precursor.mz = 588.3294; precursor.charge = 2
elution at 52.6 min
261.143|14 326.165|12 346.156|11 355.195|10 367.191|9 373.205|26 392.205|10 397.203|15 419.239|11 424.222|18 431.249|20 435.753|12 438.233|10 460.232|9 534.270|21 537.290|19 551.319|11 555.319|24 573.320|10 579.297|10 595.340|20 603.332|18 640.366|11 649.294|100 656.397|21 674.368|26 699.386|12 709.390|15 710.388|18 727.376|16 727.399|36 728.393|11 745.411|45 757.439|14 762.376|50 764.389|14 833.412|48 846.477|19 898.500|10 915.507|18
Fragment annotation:
261.143 → y2
431.249 → y4
603.332 → y6
373.205 → b4
460.232 → b5
573.320 → b6
674.368 → b7
745.411 → b8
915.507 → b10
355.195 → b4-H2O
555.319 → b6-H2O
727.399 → b8-H2O
Shortlist:
* SALTSLTAIGLE, probability 99%
Mods: none
Formula: C51H90N12O19
Error: -0.2 ppm
Explained intensity: 32%
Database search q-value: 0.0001
From protein: YicC-family protein (CCNA_01752, A0A0H3C858)
Organism: Caulobacter vibrioides

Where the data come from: Sample species: Caulobacter vibrioides NA1000. Recorded for this sample: strain: NA1000; medium: PYE. The proteins had been digested by trypsin. The experiment used timsTOF Pro as its mass spectrometer.